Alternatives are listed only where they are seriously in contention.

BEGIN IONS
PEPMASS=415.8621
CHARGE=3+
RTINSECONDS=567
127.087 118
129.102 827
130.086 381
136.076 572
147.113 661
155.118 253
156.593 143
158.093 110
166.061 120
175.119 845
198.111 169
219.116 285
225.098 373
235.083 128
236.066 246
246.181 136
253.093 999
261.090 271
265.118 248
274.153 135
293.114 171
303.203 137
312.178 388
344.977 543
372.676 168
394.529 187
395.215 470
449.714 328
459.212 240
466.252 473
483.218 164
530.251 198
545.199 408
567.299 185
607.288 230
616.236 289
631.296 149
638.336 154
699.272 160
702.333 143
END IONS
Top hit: M[Oxidation]VTPGHAC[Carbamidomethyl]TQK 0.75
Peak identities:
147.113,y1
607.288,y5
372.676,y6 2+
449.714,y8 2+
129.102,y1-H2O
130.086,y1-NH3
219.116,a2
394.529,precursor-CH4SO 3+

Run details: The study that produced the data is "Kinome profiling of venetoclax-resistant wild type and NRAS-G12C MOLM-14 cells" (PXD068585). The sample comes from Homo sapiens. Sample conditions: strain: MOLM-14; material: cells; genotype: NRAS G12C; extract: multiplexed kinase inhibitor bead enrichment. Peptides were produced with trypsin as the protease. The mass spectrometer used was Q Exactive HF, with HCD as the fragmentation method.